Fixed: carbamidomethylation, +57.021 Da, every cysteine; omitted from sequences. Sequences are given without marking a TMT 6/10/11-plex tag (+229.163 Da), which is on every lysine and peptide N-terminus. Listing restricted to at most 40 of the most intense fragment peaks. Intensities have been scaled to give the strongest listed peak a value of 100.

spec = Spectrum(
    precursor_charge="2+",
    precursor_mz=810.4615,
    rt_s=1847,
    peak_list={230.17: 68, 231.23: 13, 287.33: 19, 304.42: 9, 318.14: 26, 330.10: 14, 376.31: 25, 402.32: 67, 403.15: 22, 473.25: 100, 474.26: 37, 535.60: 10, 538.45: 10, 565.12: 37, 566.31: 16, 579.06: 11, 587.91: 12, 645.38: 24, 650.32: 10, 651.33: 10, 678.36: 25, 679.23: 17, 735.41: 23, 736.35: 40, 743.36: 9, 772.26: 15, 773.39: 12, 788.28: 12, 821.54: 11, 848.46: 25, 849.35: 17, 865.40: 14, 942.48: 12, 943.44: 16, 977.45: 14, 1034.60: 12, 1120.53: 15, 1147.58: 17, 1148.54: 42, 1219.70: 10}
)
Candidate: GDYIGLQGNPK - 99%
Mods: only the fixed ones | Formula: C67[13C]8H120N16[15N]2O21 | Precursor mass error: -0.0 ppm | Cleavages seen: 8 of 10 | From protein: Unconventional myosin-Ia (Myo1a, O88329) | Taxon: Mus musculus | Residues the ladder does not order: Q7-N9
Fragment annotation: [(473.25, "y2"), (402.32, "b2"), (474.26, "y2 M+1"), (565.12, "b3"), (678.36, "b4"), (848.46, "b6"), (376.31, "y1"), (735.41, "b5"), (403.15, "b2 M+1"), (287.33, "b1"), (849.35, "b6 M+1"), (1147.58, "b9"), (566.31, "b3 M+1"), (772.26, "y5"), (942.48, "y7"), (650.32, "a4")]

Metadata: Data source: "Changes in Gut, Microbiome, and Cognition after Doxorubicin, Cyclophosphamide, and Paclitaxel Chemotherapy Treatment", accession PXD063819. Sample species: Mus musculus. Protein cleavage by trypsin. Mass spectrometer: Orbitrap Eclipse. Fragment masses are of low resolution, good to about 0.5 m/z.